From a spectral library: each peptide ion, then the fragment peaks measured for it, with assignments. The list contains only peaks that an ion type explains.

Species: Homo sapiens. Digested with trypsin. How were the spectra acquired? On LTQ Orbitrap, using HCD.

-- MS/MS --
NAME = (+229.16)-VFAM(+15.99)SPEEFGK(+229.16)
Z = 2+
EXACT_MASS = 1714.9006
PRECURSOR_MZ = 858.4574
|peak_mz|RelativeIntensity|Annotation|
|---:|---:|---:|
|120.081|87|Imm-F|
|230.171|999|cleaved tag|
|301.244|269|a1|
|329.239|308|b1|
|376.276|207|y1|
|433.298|143|y2|
|448.313|153|a2|
|476.308|163|b2|
|519.349|50|a3|
|547.344|196|b3|
|580.367|145|y3|
|630.382|116|b4-CH4SO|
|709.408|49|y4|
|717.415|73|b5-CH4SO|
|826.459|282|precursor-CH4SO(2+)|
|935.503|266|y6|
|1022.536|72|y7|
|1105.571|74|y8-CH4SO|
|1176.613|57|y9-CH4SO|
|1323.675|93|y10-CH4SO|
Confidence: 99%

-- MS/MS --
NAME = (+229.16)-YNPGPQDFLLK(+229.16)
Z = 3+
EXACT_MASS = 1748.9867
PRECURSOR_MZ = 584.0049
|peak_mz|RelativeIntensity|Annotation|
|---:|---:|---:|
|120.081|993|Imm-F|
|136.076|165|Imm-Y|
|230.171|846|cleaved tag|
|341.146|209|int PQD|
|376.276|999|y1|
|393.234|180|b1|
|479.285|73|a2|
|489.361|542|y2|
|495.220|117|int PGPQD|
|507.278|683|b2|
|602.444|170|y3|
|604.331|66|b3|
|633.357|64|a4|
|661.352|477|b4|
|749.513|55|y4|
|864.541|54|y5|
|1001.488|154|b7|
Confidence: 99%

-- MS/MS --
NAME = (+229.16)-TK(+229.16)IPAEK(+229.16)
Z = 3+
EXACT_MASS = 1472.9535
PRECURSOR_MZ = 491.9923
|peak_mz|RelativeIntensity|Annotation|
|---:|---:|---:|
|230.170|999|cleaved tag|
|303.223|40|a1|
|331.217|57|b1|
|344.741|116|b2(2+)|
|376.276|512|y1|
|401.284|76|b3(2+)|
|487.309|75|y2-H2O|
|505.318|92|y2|
|576.354|44|y3|
|673.408|292|y4|
|688.473|42|b2|
Confidence: 99%

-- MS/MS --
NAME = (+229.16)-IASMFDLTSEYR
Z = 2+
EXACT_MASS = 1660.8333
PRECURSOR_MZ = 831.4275
|peak_mz|RelativeIntensity|Annotation|
|---:|---:|---:|
|112.087|41|Imm-R-NH3|
|120.081|222|Imm-F|
|136.076|183|Imm-Y|
|158.092|103|y1-NH3|
|175.119|294|y1|
|230.171|999|cleaved tag|
|315.260|152|a1|
|321.156|70|y2-NH3|
|338.183|197|y2|
|343.255|187|b1|
|414.293|71|b2|
|473.331|83|a3|
|501.323|94|b3|
|604.368|33|a4|
|632.364|51|b4|
|768.389|181|y6|
|779.433|41|b5|
|894.460|181|b6|
|1007.546|31|b7|
|1319.591|73|y11|
Confidence: 99%